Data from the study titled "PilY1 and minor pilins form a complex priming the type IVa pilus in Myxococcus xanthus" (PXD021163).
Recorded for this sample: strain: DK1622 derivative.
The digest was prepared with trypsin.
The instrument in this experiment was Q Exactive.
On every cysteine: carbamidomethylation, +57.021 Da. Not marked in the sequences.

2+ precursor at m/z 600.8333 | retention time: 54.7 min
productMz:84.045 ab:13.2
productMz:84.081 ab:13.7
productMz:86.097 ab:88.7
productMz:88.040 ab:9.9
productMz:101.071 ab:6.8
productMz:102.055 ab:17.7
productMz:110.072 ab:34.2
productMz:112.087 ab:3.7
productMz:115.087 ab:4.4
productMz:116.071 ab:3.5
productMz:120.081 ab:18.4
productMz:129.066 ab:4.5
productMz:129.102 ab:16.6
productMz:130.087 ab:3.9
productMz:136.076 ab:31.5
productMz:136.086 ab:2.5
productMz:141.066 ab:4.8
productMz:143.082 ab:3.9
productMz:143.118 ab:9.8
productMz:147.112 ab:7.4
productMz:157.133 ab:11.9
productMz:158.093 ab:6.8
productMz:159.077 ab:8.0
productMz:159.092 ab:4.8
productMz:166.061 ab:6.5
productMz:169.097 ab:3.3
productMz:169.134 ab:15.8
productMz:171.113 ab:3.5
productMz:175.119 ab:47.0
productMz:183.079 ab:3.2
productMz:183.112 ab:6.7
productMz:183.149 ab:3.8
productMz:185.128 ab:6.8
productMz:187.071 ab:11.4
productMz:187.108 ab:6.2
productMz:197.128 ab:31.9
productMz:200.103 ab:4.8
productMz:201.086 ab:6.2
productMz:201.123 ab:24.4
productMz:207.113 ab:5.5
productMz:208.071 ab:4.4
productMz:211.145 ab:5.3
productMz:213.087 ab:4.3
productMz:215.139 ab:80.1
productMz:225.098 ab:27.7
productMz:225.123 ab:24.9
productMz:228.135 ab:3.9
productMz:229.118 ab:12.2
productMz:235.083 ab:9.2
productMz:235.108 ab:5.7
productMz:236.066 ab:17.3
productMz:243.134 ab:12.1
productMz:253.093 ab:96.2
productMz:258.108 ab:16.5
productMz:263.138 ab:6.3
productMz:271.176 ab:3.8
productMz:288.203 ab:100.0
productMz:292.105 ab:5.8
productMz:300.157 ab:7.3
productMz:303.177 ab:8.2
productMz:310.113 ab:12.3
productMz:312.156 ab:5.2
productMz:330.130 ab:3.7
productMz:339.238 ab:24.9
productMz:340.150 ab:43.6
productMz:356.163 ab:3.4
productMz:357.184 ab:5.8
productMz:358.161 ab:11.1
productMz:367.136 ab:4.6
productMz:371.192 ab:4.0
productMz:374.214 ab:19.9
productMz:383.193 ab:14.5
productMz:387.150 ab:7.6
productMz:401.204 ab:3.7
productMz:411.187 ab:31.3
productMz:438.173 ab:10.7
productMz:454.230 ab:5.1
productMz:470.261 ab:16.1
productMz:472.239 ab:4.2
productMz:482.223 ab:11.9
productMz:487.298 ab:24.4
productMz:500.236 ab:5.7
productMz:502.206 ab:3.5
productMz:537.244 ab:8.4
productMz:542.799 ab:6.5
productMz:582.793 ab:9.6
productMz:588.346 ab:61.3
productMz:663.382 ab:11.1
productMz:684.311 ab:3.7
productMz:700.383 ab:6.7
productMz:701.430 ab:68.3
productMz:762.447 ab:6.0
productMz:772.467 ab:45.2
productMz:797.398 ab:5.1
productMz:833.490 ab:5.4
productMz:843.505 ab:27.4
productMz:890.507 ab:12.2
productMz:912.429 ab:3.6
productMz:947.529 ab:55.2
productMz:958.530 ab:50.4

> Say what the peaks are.
84.045 = imm E-H2O | 86.097 = imm L/I | 88.040 = imm D | 101.071 = imm Q | 102.055 = a1 | 112.087 = imm R-NH3 | 115.087 = int(AA-CO) | 143.082 = int(AA) | 157.133 = int(AL-CO) | 158.093 = y1-NH3 | 159.077 = int(DA-CO) | 175.119 = y1 | 185.128 = int(AL) | 187.071 = int(DA) | 200.103 = int(AQ) | 201.123 = int(LD-CO) | 215.139 = a2 | 225.123 = b2-H2O | 229.118 = int(LD) | 243.134 = b2 | 258.108 = int(DAA) | 300.157 = int(LDA) | 303.177 = y2 | 340.150 = b3-H2O | 357.184 = y3-NH3 | 358.161 = b3 | 371.192 = int(LDAA) | 374.214 = y3 | 411.187 = b4-H2O | 472.239 = a5 | 482.223 = b5-H2O | 487.298 = y4 | 500.236 = b5 | 588.346 = y5 | 701.430 = y6 | 772.467 = y7 | 843.505 = y8 | 958.530 = y9

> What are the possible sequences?
ELDAALTLAQR
Est. probability: 99%